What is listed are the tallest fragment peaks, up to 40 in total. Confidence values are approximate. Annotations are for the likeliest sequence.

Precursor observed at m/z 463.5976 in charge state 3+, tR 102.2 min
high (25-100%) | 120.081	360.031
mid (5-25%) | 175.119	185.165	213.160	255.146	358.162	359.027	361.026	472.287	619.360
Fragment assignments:
- immonium F, 120.081
- y1+, 175.119
- y4+, 472.287
- b2+, 213.160
- a2+, 185.165
- y2-NH3+, 255.146
- y5+, 619.360
- int IED, 358.162
Leading candidate: VLIEDLSFSLPR
Conf.: fairly confident, 90%
Chemical formula: C64H105N15O19; Intensity explained: 73%; Backbone bonds with an ion: 4 of 11; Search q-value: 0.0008; Measured neutral mass: 1387.771 Da

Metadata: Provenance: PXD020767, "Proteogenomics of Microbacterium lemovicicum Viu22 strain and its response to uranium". The sample was obtained from Microbacterium sp. LEw-1055. Shotgun proteomics of the bacterium Microbacterium lemovicicum Viu22 exposed to 10 µM uranyl nitrate versus an untreated control, sampled at 30 min, 4 h and 24 h. Proteins were identified against a database derived from the strain's complete genome. Recorded for this sample: strain: Viu22. Peptides were produced with trypsin as the protease. Instrument | Q Exactive HF.